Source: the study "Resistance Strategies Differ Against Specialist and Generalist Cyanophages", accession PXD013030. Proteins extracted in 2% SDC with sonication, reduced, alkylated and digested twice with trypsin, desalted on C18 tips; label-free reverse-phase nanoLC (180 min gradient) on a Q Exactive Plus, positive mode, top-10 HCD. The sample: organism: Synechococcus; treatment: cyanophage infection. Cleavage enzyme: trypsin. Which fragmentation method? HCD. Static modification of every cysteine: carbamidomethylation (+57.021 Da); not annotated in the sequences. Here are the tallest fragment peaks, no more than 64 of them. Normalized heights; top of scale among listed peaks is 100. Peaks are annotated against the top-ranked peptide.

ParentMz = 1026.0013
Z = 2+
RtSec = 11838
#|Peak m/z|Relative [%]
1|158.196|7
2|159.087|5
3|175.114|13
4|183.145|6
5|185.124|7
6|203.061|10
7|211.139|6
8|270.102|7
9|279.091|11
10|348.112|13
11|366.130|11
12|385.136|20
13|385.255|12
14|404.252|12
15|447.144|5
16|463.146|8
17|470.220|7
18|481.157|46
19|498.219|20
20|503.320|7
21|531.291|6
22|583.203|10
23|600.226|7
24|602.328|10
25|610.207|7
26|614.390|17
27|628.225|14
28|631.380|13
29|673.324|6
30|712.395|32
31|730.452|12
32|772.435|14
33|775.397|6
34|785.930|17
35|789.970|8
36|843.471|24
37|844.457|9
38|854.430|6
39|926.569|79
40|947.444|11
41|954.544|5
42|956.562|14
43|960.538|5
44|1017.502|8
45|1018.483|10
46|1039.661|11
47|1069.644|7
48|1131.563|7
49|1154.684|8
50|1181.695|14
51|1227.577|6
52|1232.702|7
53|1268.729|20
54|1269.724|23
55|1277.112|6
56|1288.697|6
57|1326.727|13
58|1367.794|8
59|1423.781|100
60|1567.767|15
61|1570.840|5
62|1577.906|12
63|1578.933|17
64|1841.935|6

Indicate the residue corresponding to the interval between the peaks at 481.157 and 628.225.
Gap 147.068: phenylalanine (F), residue mass 147.068.

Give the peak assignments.
y14 (1423.781); y9 (926.569); b4 (481.157); y14++ (712.395); internal PGDD (385.136); internal PGDDI (498.219); y15++ (785.930); b5 (628.225); y6 (631.380); y13 (1326.727); y4 (404.252); y7 (730.452); y10 (1039.661); b3 (366.130); b4-H2O (463.146); y11 (1154.684); prec-NH3++ (1017.502); y5 (503.320); y15 (1570.840)

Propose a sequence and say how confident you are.
DSYDFPGDDIPVVQVSGLK (firm)

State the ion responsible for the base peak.
The ion observed at m/z 1423.781 is y14. It represents the last 14 residues (PGDDIPVVQVSGLK), charge 1+.